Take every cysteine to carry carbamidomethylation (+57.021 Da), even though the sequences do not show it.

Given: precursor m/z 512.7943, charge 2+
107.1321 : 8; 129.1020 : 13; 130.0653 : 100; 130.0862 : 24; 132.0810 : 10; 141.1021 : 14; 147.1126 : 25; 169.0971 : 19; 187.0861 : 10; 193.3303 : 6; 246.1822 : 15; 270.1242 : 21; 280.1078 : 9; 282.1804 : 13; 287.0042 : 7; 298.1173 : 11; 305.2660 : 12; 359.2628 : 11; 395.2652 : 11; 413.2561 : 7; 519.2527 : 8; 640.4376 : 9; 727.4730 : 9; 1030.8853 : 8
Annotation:
147.1126 y1
246.1822 y2
359.2628 y3
640.4376 y6
727.4730 y7
298.1173 b2
129.1020 y1-H2O
130.0862 y1-NH3
280.1078 b2-H2O
270.1242 a2
282.1804 internal-PAL
395.2652 internal-PALL
What it could be: {"(-17.03)-QWSPALLVK": 0.65, "(-17.03)-QWSPAILVK": 0.35}
Mass alone cannot separate the I and L versions.
Precursor neutral mass: 1023.574 Da

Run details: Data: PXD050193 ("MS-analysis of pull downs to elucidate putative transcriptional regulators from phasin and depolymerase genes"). Species: Cupriavidus necator H16. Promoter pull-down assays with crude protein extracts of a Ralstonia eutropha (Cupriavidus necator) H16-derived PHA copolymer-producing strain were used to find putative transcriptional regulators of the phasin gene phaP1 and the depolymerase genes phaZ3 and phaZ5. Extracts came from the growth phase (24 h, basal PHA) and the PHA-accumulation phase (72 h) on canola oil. Conditions of this sample: strain: Re2058/pCB113 (derived from H16); material: promoter pull-down eluate from crude protein extract; medium: mineral salts medium with canola oil and urea; treatment: promoter DNA pull-down. Digestion protease: trypsin. Acquired on Q Exactive HF. Fragment m/z values are singly charged equivalents where a charge could be assigned, and as recorded otherwise.